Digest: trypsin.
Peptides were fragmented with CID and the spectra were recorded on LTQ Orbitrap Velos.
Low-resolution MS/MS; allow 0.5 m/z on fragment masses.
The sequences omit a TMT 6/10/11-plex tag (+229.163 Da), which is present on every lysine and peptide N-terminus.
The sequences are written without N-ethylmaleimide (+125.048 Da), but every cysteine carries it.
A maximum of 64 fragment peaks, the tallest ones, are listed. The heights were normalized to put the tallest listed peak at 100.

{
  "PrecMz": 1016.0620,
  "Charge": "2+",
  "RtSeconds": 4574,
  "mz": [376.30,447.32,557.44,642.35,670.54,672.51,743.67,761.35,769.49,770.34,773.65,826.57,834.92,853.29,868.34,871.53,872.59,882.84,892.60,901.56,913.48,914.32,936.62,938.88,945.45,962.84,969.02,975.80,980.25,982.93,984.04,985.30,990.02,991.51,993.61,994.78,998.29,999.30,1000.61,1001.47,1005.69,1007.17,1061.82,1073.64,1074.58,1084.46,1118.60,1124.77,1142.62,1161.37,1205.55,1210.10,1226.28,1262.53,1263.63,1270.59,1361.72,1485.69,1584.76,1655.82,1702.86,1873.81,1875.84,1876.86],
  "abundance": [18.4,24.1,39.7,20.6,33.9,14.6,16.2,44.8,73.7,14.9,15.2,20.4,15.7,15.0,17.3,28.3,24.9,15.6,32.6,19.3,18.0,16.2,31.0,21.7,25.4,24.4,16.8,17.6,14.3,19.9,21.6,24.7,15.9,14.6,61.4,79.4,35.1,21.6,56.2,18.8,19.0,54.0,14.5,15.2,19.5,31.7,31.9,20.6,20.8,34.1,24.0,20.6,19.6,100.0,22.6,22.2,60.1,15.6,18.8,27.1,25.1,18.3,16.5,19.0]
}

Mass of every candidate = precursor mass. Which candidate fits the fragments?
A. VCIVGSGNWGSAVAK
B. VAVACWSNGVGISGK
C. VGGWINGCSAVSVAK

A fits best. Matched b and y ions per candidate: 19 for A, 4 for B and 8 for C.

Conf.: 99%
What each peak is: 376.30 [y1 +K] | 447.32 [y2 +A] | 761.35 [y6] | 1061.82 [y8 +NW] | 1118.60 [y9 +G] | 1205.55 [y10 +S] | 1262.53 [y11 +G] | 1361.72 [y12 +V] | 1702.86 [y14 +CI] | 557.44 [b2 +VC] | 670.54 [b3 +I] | 769.49 [b4 +V] | 826.57 [b5 +G] | 913.48 [b6 +S] | 1084.46 [b8 +GN] | 1270.59 [b9 +W] | 1485.69 [b12 +GSA] | 1584.76 [b13 +V] | 1655.82 [b14 +A] | 672.51 [y12-H2O 2+] | 642.35 [a3] | 1007.17 [precursor-H2O 2+] | 770.34 [b4 iso1] | 1263.63 [y11 iso1]